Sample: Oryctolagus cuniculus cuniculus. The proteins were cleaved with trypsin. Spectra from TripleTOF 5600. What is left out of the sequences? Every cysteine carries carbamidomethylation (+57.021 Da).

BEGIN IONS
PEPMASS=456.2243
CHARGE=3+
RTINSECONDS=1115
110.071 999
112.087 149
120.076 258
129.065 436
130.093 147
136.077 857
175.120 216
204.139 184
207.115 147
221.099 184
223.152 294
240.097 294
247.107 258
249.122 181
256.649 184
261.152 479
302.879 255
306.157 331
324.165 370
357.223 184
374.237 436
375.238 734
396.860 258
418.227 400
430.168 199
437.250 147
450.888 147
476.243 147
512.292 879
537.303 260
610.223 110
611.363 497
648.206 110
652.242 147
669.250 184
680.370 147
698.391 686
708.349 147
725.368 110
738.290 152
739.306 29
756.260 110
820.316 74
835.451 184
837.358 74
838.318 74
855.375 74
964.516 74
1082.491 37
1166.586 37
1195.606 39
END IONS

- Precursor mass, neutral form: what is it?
  1365.651 Da [(m/z − 1.00728) × 3].

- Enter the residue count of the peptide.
  The peptide has 11 residues.

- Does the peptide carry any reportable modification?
  Yes - cyclisation to pyroglutamate on the N-terminus.

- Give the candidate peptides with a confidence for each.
  #1 [Gln->pyro-Glu]-QQYEHSVHISR	highly likely

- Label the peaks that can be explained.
  110.071 imm(H); 512.292 y4; 136.077 imm(Y); 375.238 y3; 698.391 y6; 611.363 y5; 418.227 y7^2+; 324.165 internal HSV; 306.157 internal HSV-H2O; 240.097 b2; 175.120 y1; 430.168 internal YEH; 357.223 y3-H2O; 256.649 y4^2+; 669.250 b5; 835.451 y7; 738.290 b6-H2O; 112.087 imm(R-NH3); 437.250 internal SVHI; 652.242 b5-NH3; 837.358 b7-H2O; 855.375 b7

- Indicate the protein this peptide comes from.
  SEC14 like lipid binding 2 (SEC14L2, G1SDB9), residues 252 to 262.